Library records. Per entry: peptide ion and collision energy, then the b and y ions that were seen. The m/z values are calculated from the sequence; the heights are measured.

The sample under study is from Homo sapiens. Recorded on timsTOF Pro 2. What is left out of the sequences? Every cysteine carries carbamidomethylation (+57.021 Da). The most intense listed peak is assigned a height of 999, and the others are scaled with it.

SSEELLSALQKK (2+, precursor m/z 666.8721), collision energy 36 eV
304.114;654 "b3"
403.266;654 "y3"
433.157;999 "b4"
516.350;392 "y4"
546.241;250 "b5"
587.388;262 "y5"
674.420;535 "y6"
746.357;690 "b7"
787.504;500 "y7"
900.588;250 "y8"
930.478;119 "b9"
1029.630;238 "y9"
1158.673;250 "y10"

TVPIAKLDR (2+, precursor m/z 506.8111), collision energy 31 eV
290.146;999 "y2"
403.230;451 "y3"
531.325;564 "y4"
602.362;886 "y5"
715.446;677 "y6"
812.499;725 "y7"

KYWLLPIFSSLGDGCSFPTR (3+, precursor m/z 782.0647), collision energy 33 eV
373.219;475 "y3"
498.714;612 "y9++"
520.288;400 "y4"
555.256;712 "y10++"
574.829;287 "b9++"
591.329;262 "b4"
607.320;662 "y5"
704.413;999 "b5"
767.350;500 "y6"
914.550;400 "b7"
939.399;250 "y8"
996.420;462 "y9"
1061.618;137 "b8"
1109.504;612 "y10"
1235.682;275 "b10"

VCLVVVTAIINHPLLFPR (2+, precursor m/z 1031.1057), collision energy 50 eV
260.106;324 "b2"
272.172;143 "y2"
373.190;376 "b3"
419.240;739 "y3"
472.259;493 "b4"
532.324;130 "y4"
571.327;272 "b5"
670.396;623 "b6"
742.461;130 "y6"
771.443;467 "b7"
879.520;130 "y7"
955.565;337 "b9"
993.563;999 "y8"
1219.731;285 "y10"
1290.768;260 "y11"
1391.816;337 "y12"
1490.884;143 "y13"
1589.953;415 "y14"

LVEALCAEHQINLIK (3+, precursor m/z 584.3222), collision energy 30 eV
260.197;813 "y2"
342.202;711 "b3"
373.281;982 "y3"
433.266;863 "y7++"
487.324;830 "y4"
533.306;677 "y9++"
576.279;390 "b10++"
600.408;711 "y5"
613.322;576 "y10++"
669.864;914 "y11++"
689.843;694 "b12++"
705.382;830 "y12++"
728.466;999 "y6"
769.903;626 "y13++"
865.525;356 "y7"
994.568;203 "y8"
1065.605;390 "y9"
1151.551;813 "b10"
1225.636;169 "y10"
1264.635;610 "b11"
1378.678;356 "b12"

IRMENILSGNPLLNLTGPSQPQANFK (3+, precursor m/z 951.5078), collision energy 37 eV
294.181;118 "y2"
408.224;483 "y3"
479.261;118 "y4"
479.263;344 "b8++"
508.762;430 "y9++"
537.272;398 "y10++"
564.795;279 "b10++"
587.796;258 "y11++"
613.322;999 "b11++"
644.318;279 "b5"
644.338;719 "y12++"
669.864;398 "b12++"
701.360;537 "y13++"
704.373;322 "y6"
726.406;709 "b13++"
757.403;784 "b6"
783.427;494 "b14++"
832.431;430 "y7"
839.969;344 "b15++"
862.970;408 "y16++"
870.487;559 "b7"
890.493;279 "b16++"
919.004;107 "b17++"
919.463;129 "y8"
967.530;279 "b18++"
1016.516;612 "y9"
1073.537;494 "y10"
1075.075;838 "b20++"
1123.602;279 "b21++"
1128.583;516 "b10"
1174.585;107 "y11"
1187.631;655 "b22++"
1223.150;118 "b23++"
1287.669;236 "y12"
1338.720;118 "b12"
1401.712;279 "y13"
1451.804;107 "b13"
1514.796;107 "y14"

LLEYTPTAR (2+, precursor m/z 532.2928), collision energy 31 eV
227.175;480 "b2"
347.204;126 "y3"
356.218;797 "b3"
444.257;999 "y4"
519.281;126 "b4"
545.304;923 "y5"
620.329;645 "b5"
708.367;417 "y6"
837.410;809 "y7"
950.494;139 "y8"